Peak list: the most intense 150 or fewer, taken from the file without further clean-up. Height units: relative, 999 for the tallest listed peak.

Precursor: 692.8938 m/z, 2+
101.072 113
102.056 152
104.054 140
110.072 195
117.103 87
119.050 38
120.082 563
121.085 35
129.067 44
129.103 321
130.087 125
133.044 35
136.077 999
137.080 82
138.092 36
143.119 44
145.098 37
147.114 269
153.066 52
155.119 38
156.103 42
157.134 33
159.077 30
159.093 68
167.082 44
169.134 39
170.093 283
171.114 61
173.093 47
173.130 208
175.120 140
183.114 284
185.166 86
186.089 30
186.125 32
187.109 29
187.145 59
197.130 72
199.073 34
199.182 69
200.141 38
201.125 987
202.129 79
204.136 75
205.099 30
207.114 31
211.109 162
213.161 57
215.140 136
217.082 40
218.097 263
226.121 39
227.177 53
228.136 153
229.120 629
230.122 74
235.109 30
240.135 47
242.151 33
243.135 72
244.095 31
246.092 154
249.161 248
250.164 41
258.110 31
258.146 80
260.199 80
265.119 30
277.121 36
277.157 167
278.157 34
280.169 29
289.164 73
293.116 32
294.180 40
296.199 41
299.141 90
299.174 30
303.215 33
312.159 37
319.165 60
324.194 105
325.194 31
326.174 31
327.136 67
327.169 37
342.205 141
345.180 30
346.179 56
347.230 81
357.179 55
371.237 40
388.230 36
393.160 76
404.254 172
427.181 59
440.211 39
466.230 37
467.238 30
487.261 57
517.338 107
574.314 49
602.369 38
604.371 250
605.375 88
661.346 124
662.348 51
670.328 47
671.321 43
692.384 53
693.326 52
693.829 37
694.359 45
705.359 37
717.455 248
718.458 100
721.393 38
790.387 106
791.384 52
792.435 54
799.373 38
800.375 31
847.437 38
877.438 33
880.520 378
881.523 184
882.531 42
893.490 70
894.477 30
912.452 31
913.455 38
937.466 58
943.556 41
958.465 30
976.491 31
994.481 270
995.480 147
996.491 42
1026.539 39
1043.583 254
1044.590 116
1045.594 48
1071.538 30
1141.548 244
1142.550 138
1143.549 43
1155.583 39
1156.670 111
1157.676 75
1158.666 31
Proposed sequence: EVLYYLSLGSLK 99%
PTMs: none
Chemical formula: C66H105N13O19
Precursor mass error: +5.8 ppm
Share of listed intensity explained: 50%
Protein: Mitochondrial fission 1 protein (FIS1, Q5AFF7)
Location: 77-88
Organism: Candida albicans
Precursor neutral mass: 1383.773 Da
Order not shown by the fragments: E1-V2
Labelled peaks: 136.077 imm Y, 201.125 a2, 229.120 b2, 880.520 y8, 129.103 y1-H2O, 147.114 y1, 1043.583 y9, 604.371 y6, 249.161 internal LY-CO, 717.455 y7, 881.523 y8 13C, 404.254 y4, 277.157 internal LY, 211.109 b2-H2O, 102.056 a1, 342.205 b3, 130.087 y1-NH3, 1044.590 y9 13C, 1156.670 y10, 517.338 y5, 324.194 b3-H2O, 718.458 y7 13C, 299.141 internal YY-CO, 605.375 y6 13C, 185.166 internal VL-CO, 137.080 imm Y 13C, 347.230 y3, 258.146 internal SLG, 260.199 y2, 202.129 a2 13C, 1157.676 y10 13C, 230.122 b2 13C, 327.136 internal YY, 171.114 internal LG, 487.261 b4-H2O, 213.161 internal VL, 1045.594 y9 13C2, 240.135 internal SLG-H2O, 143.119 internal LG-CO, 882.531 y8 13C2, 250.164 internal LY-CO 13C, 325.194 b3-H2O 13C, 345.180 internal SLGS
Likely co-fragmented peptide: VQELLEGFFDGK, charge 2, m/z 691.36; its peaks: 204.136 y2, 228.136 b2, 319.165 y3, 357.179 b3, 466.230 y4, 670.328 y6, 799.373 y7, 912.452 y8

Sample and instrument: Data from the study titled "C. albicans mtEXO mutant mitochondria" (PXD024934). Sampled organism(s): Candida albicans. Sample conditions: material: isolated mitochondria; extract: FASP trypsin digest. Enzyme: trypsin. Note that the data were acquired on LTQ Orbitrap Elite with HCD fragmentation.